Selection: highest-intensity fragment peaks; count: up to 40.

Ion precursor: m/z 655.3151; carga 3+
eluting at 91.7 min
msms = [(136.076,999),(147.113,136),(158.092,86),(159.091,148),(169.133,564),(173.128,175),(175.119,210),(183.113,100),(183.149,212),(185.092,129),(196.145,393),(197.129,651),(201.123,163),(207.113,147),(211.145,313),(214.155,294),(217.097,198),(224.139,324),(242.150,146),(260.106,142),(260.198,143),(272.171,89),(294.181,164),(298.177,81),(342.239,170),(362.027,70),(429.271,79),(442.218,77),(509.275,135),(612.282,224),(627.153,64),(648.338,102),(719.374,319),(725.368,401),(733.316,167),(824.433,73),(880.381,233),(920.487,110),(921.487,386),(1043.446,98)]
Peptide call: KGTCDVEFYPVICGSAFK (0.99)
PTMs: none
Monoisotopic mass: 1962.9220 Da
Precursor mass error: +0.8 ppm
Bonds covered: 10 of 17
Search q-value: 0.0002
From protein: Elongation factor G (fusA, A0A0B6ALB8)
Location: 246-263
Organism: Priestia megaterium
Order not fixed by the main ion series: K1-E7, G14-S15
Peak assignments:
136.08 Y immonium
147.11 y1
183.11 y3++
294.18 y2
509.28 y5
612.28 y6
725.37 y7
733.32 b7
824.43 y8
880.38 b8
921.49 y9
1043.45 b9

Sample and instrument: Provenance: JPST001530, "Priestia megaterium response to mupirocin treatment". The biological material was derived from Priestia megaterium NBRC 15308 = ATCC 14581. Protease for the digest: trypsin. Instrument of acquisition: Q Exactive.